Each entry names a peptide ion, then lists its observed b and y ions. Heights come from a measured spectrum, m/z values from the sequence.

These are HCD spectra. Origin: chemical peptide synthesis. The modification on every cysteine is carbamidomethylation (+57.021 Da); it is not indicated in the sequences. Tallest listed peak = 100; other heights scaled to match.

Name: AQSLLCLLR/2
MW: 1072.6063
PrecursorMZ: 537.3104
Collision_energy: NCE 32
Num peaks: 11
175.12 11 y1
200.10 39 b2
287.14 12 b3
288.20 3 y2
400.22 2 b4
401.29 5 y3
513.30 2 b5
561.32 25 y4
674.40 31 y5
787.49 21 y6
874.52 100 y7

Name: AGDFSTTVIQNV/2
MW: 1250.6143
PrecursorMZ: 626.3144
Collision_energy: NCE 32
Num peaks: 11
118.09 32 y1
129.07 18 b2
232.13 70 y2
244.09 100 b3
360.19 42 y3
391.16 17 b4
473.27 17 y4
478.19 16 b5
579.24 14 b6
680.29 17 b7
779.36 28 b8

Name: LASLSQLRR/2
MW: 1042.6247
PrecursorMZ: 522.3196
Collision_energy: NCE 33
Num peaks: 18
175.12 100 y1
185.13 56 b2
272.16 35 b3
286.68 2 y4^2
330.20 6 y5^2
331.22 3 y2
385.24 1 b4
386.74 12 y6^2
430.26 44 y7^2
465.78 42 y8^2
472.28 2 b5
572.36 8 y4
659.39 18 y5
713.42 2 b7
772.48 5 y6
859.51 15 y7
869.52 32 b8
930.55 5 y8

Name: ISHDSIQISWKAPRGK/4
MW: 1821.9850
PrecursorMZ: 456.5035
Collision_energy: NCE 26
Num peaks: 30
147.11 20 y1
201.12 10 b2
204.13 4 y2
227.11 2 b4^2
264.67 2 y5^2
270.62 4 b5^2
310.52 6 y8^3
327.17 2 b6^2
328.71 8 y6^2
348.21 2 y9^3
390.90 6 y10^3
391.20 10 b7^2
421.75 20 y7^2
428.59 2 y11^3
447.74 10 b8^2
453.21 4 b4
457.29 100 y4
465.27 65 y8^2
521.81 84 y9^2
528.33 27 y5
540.24 31 b5
541.63 24 y14^3
570.64 59 y15^3
585.84 47 y10^2
642.38 4 y11^2
653.33 16 b6
656.42 14 y6
743.41 8 y13^2
781.38 16 b7
929.53 4 y8

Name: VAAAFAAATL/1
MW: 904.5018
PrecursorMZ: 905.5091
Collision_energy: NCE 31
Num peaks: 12
171.11 11 b2
233.15 12 y2
242.15 45 b3
304.19 4 y3
313.19 64 b4
446.26 4 y5
460.26 72 b5
531.29 100 b6
593.33 3 y6
602.33 75 b7
673.37 17 b8
774.41 6 b9

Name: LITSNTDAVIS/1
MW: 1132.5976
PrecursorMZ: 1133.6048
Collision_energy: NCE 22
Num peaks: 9
529.30 3 b5
630.35 6 b6
719.36 2 y7
745.37 10 b7
806.39 1 y8
816.41 21 b8
907.44 4 y9
915.48 100 b9
1028.56 62 b10